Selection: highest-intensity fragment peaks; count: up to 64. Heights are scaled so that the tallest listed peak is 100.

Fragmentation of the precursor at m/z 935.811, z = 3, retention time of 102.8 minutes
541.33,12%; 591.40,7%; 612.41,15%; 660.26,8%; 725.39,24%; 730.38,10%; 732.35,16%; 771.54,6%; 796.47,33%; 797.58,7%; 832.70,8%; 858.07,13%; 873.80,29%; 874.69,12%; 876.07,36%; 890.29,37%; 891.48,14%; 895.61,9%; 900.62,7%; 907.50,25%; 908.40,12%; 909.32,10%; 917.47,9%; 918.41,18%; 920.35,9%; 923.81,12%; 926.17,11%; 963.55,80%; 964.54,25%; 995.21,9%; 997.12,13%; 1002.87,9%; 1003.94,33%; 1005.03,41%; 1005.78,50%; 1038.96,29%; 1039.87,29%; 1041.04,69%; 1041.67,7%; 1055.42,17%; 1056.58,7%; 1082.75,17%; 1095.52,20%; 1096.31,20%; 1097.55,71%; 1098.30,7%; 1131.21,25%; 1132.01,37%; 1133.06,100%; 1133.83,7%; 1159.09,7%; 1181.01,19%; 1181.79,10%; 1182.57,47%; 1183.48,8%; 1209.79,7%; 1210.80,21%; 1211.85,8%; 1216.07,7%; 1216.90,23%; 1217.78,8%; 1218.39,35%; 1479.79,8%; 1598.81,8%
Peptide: GEAIAVAIAQMSTVDLASC[+57.0215]DHGVVASVK[+6.0201]
How sure: 90%
Formula: C112[13C]6H199N33O41S2; Monoisotopic mass: 2804.4144 Da; Share of listed intensity explained: 48%; Cleavages seen: 11 of 27; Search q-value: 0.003; Source protein: H/ACA ribonucleoprotein complex subunit CBF5 (CBF5, P33322); Position in protein: 310-337; Precursor neutral mass: 2804.411 Da
Fragment annotation:
541.33,12% b6; 591.40,7% y6-NH3; 612.41,15% b7; 660.26,8% unknown; 725.39,24% b8; 730.38,10% unknown; 732.35,16% y14++ or y21+++; 771.54,6% unknown; 796.47,33% b9; 797.58,7% b9 M+1; 832.70,8% y16++; 858.07,13% unknown; 873.80,29% y26+++; 874.69,12% unknown; 876.07,36% y17++; 890.29,37% unknown; 891.48,14% unknown; 895.61,9% unknown; 900.62,7% y9-NH3; 907.50,25% b10-NH3; 908.40,12% b10-NH3 M+1; 909.32,10% unknown; 917.47,9% y9; 918.41,18% unknown; 920.35,9% unknown; 923.81,12% unknown; 926.17,11% unknown; 963.55,80% unknown; 964.54,25% unknown; 995.21,9% unknown; 997.12,13% unknown; 1002.87,9% b20++; 1003.94,33% unknown; 1005.03,41% unknown; 1005.78,50% y19++; 1038.96,29% unknown; 1039.87,29% unknown; 1041.04,69% y20++; 1041.67,7% unknown; 1055.42,17% b11; 1056.58,7% b11 M+1; 1082.75,17% unknown; 1095.52,20% unknown; 1096.31,20% unknown; 1097.55,71% y21++; 1098.30,7% unknown; 1131.21,25% unknown; 1132.01,37% unknown; 1133.06,100% y22++; 1133.83,7% unknown; 1159.09,7% unknown; 1181.01,19% unknown; 1181.79,10% unknown; 1182.57,47% y23++; 1183.48,8% unknown; 1209.79,7% unknown; 1210.80,21% unknown; 1211.85,8% unknown; 1216.07,7% unknown; 1216.90,23% unknown; 1217.78,8% unknown; 1218.39,35% y24++; 1479.79,8% unknown; 1598.81,8% unknown

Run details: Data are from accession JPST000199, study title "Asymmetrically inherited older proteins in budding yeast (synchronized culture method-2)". Organism(s): Saccharomyces cerevisiae. Experimental condition: run type: fraction series; material: mother cells; time: one synchronized cell cycle from virgin G1 cells; fraction: 4. Proteins were cut into peptides with trypsin. Tandem mass spectra were obtained on LTQ Orbitrap. Fragments were measured at unit resolution, so match them within 0.5 m/z.